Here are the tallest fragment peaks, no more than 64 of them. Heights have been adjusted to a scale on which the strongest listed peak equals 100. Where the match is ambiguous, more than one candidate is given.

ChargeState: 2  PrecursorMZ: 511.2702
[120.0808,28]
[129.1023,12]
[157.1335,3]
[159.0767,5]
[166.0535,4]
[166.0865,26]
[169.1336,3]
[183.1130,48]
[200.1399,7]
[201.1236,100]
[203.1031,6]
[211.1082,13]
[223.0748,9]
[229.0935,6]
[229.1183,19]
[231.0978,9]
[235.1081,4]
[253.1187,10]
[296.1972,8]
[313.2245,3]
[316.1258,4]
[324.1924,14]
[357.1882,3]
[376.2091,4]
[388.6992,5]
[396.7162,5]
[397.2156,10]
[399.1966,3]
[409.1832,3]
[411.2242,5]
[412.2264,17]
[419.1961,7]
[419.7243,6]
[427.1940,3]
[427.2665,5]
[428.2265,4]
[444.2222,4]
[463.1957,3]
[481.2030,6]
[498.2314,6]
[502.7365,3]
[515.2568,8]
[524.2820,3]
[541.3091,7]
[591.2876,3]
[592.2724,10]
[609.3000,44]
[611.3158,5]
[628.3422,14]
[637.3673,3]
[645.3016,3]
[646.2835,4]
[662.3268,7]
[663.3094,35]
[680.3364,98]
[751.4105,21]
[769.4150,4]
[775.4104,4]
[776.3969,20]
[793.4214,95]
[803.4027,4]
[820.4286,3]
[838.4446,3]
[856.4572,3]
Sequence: EVIAKNNSF
Est. probability: 99%
Modifications: none
Monoisotopic mass: 1020.5240 Da
Share of listed intensity explained: 75%
Bonds covered: 6 of 8
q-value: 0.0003
Protein match: DNA mismatch repair protein Msh2 (MSH2, P43246)
Position in protein: 914-922
Neutral mass: 1020.526 Da
What each peak is:
166.09  y1
253.12  y2
481.20  y4
609.30  y5
680.34  y6
793.42  y7
397.22  y7++
229.12  b2
769.42  b7
856.46  b8
235.11  y2-H2O
463.20  y4-H2O
591.29  y5-H2O
592.27  y5-NH3
662.33  y6-H2O
663.31  y6-NH3
775.41  y7-H2O
776.40  y7-NH3
388.70  y7-NH3++
211.11  b2-H2O
324.19  b3-H2O
637.37  b6-H2O
751.41  b7-H2O
376.21  b7-H2O++
838.44  b8-H2O
419.72  b8-H2O++
201.12  a2
200.14  internal AK
229.09  internal NN
313.22  internal IAK
316.13  internal NNS
357.19  internal KNN
427.27  internal IAKN
428.23  internal AKNN
444.22  internal KNNS
120.08  immonium F

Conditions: Material from Homo sapiens was analysed. Sample details: material: primary tumor tissue (large intestine); clinical group: colorectal adenocarcinoma; extract: HLA class I peptides (W6/32 immunoprecipitation). Digestion: none; peptides measured without protease treatment. Mass spectrometer: Orbitrap Ascend.